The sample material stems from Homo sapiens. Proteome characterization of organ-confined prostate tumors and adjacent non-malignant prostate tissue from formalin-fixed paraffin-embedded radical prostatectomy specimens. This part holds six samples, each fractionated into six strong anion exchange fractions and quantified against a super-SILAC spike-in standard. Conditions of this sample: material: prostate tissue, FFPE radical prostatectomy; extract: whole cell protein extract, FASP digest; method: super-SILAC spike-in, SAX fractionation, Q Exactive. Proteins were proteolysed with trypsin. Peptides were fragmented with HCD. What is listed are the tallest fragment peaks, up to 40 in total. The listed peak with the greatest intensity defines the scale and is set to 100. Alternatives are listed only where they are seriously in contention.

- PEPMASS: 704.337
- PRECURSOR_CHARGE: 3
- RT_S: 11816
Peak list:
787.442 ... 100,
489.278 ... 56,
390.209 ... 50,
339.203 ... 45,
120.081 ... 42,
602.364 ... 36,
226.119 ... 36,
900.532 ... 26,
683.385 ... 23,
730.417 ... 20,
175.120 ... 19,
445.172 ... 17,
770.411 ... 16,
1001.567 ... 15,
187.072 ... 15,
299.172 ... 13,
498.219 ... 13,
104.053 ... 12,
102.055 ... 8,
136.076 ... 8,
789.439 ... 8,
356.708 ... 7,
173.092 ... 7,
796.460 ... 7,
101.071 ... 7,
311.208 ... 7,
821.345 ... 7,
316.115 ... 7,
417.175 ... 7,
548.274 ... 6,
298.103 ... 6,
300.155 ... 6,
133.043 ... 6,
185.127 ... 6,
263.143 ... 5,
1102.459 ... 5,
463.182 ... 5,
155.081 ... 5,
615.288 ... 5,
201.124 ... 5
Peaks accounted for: y1 +R 175.12, y3 +SQ 390.21, y4 +V 489.28, y5 +I 602.36, y6 +Q 730.42, y7 +G 787.44, y8 +L 900.53, y9 +T 1001.57, b3 +EAD 316.12, b4 +F 463.18, b8 821.35, y6-H2O^2 356.71, y7-NH3 770.41, b3-H2O 298.10, b4-H2O 445.17, b6-H2O 615.29, a1 102.06, a2 173.09, internal AD 187.07, internal LGQ 299.17, imm(Q) 101.07, imm(M) 104.05, imm(F) 120.08, imm(C(cam)) 133.04
Top hit: EADFLGGMEC(cam)TLGQIVSQR
Probability: 99%
Modifications: carbamidomethylation on C10
Bonds covered: 11 of 18
Protein: Copine-4 (CPNE4, Q96A23)
Protein positions: 107-125
Organism: Homo sapiens
Measured neutral mass: 2109.989 Da